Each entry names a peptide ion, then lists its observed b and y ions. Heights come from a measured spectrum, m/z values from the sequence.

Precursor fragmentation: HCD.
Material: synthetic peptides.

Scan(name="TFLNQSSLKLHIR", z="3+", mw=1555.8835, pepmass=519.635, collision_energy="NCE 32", data=[
    (175.119, 34, "y1"),
    (249.123, 31, "b2"),
    (288.203, 7, "y2"),
    (333.724, 4, "y5 2+"),
    (425.262, 12, "y3"),
    (433.782, 6, "y7 2+"),
    (510.280, 4, "b9 2+"),
    (538.346, 14, "y4"),
    (541.327, 14, "y9 2+"),
    (598.349, 58, "y10 2+"),
    (654.891, 100, "y11 2+"),
    (666.441, 10, "y5"),
    (728.425, 13, "y12 2+"),
    (779.525, 4, "y6"),
    (866.557, 10, "y7"),
    (953.589, 20, "y8")
])

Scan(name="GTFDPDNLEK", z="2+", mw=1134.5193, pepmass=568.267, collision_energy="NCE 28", data=[
    (147.113, 4, "y1"),
    (159.076, 17, "b2"),
    (276.155, 3, "y2"),
    (306.145, 1, "b3"),
    (358.185, 27, "y6 2+"),
    (389.239, 2, "y3"),
    (415.698, 2, "y7 2+"),
    (421.172, 8, "b4"),
    (489.232, 3, "y8 2+"),
    (503.282, 6, "y4"),
    (518.225, 1, "b5"),
    (618.309, 4, "y5"),
    (715.362, 100, "y6"),
    (747.294, 1, "b7"),
    (830.389, 29, "y7"),
    (860.378, 1, "b8"),
    (977.457, 18, "y8"),
    (989.421, 1, "b9")
])

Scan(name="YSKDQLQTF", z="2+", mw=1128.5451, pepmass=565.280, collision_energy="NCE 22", data=[
    (166.086, 34, "y1"),
    (251.103, 15, "b2"),
    (267.134, 100, "y2"),
    (368.187, 2, "b6 2+"),
    (379.198, 5, "b3"),
    (395.193, 16, "y3"),
    (432.217, 20, "b7 2+"),
    (482.740, 46, "b8 2+"),
    (494.225, 5, "b4"),
    (508.277, 5, "y4"),
    (622.283, 13, "b5"),
    (636.335, 2, "y5"),
    (735.367, 31, "b6"),
    (751.362, 2, "y6"),
    (863.426, 86, "b7"),
    (879.457, 21, "y7"),
    (964.473, 23, "b8"),
    (966.489, 14, "y8")
])

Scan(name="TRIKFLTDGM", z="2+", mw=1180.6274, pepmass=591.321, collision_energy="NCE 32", data=[
    (150.058, 39, "y1"),
    (207.080, 50, "y2"),
    (258.156, 10, "b2"),
    (322.107, 25, "y3"),
    (380.247, 29, "b6 2+"),
    (423.154, 22, "y4"),
    (430.771, 13, "b7 2+"),
    (488.285, 100, "b8 2+"),
    (499.335, 37, "b4"),
    (516.795, 17, "b9 2+"),
    (646.404, 27, "b5"),
    (683.307, 13, "y6"),
    (759.488, 74, "b6"),
    (860.535, 18, "b7"),
    (975.562, 22, "b8")
])

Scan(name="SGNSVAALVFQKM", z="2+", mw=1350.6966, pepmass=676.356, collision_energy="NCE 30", data=[
    (145.061, 15, "b2"),
    (150.058, 8, "y1"),
    (259.104, 28, "b3"),
    (278.153, 52, "y2"),
    (346.136, 38, "b4"),
    (406.212, 21, "y3"),
    (445.204, 7, "b5"),
    (516.241, 3, "b6"),
    (553.280, 62, "y4"),
    (587.278, 5, "b7"),
    (652.349, 30, "y5"),
    (700.362, 6, "b8"),
    (765.433, 26, "y6"),
    (799.431, 4, "b9"),
    (836.470, 39, "y7"),
    (907.507, 100, "y8"),
    (1006.575, 23, "y9"),
    (1074.558, 3, "b11"),
    (1093.607, 14, "y10")
])